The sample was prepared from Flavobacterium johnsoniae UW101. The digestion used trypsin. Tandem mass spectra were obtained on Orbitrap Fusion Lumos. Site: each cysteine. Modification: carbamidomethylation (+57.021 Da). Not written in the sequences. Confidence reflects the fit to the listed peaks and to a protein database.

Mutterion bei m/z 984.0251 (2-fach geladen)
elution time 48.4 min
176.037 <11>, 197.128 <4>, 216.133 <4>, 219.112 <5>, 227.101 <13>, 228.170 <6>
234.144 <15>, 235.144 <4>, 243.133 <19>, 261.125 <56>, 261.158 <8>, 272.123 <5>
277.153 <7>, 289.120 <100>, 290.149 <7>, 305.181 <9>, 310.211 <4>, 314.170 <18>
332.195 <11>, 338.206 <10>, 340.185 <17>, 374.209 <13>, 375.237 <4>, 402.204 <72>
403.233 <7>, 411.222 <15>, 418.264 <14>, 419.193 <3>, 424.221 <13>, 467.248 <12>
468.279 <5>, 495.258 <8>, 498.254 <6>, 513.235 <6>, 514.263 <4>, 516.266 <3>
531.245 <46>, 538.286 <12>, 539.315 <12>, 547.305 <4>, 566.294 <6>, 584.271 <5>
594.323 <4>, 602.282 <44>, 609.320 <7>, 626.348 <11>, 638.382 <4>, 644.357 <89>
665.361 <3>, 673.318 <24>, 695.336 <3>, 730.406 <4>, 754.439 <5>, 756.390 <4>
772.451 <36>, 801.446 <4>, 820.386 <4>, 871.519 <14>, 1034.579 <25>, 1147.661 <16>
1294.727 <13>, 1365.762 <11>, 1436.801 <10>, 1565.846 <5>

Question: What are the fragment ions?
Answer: 176.037: b1, 216.133: y2-H2O, 219.112: AF internal, 227.101: PE internal, 228.170: VK internal, 234.144: y2, 243.133: LE internal, 261.125: a2, 261.158: FL internal, 272.123: EAA internal, 277.153: LY internal, 289.120: b2, 290.149: AAF internal, 305.181: y3, 314.170: LEA internal, 332.195: AFL internal, 338.206: b3-CH4SO, 340.185: PEL internal, 374.209: a3, 402.204: b3, 403.233: AAFL internal, 411.222: PELA internal, 418.264: y4, 419.193: EAAF internal, 424.221: FLY internal, 467.248: b4-CH4SO, 468.279: KPEL internal, 495.258: AFLY internal, 498.254: PELAS internal, 513.235: b4-H2O, 531.245: b4, 538.286: b5-CH4SO, 547.305: y5, 584.271: b5-H2O, 602.282: b5, 609.320: b6-CH4SO, 626.348: y6-H2O, 644.357: y6, 673.318: b6, 754.439: y7-H2O, 756.390: b7-CH4SO, 772.451: y7, 820.386: b7, 871.519: y8, 1034.579: y9, 1147.661: y10, 1294.727: y11, 1365.762: y12, 1436.801: y13, 1565.846: y14

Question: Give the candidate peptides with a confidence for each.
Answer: {"[Formyl]-M[Oxidation]ILEAAFLYVKPELASK": 0.90}

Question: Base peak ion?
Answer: The ion at m/z 289.120 is b2, corresponding to the first 2 residues (MI), charge 1+.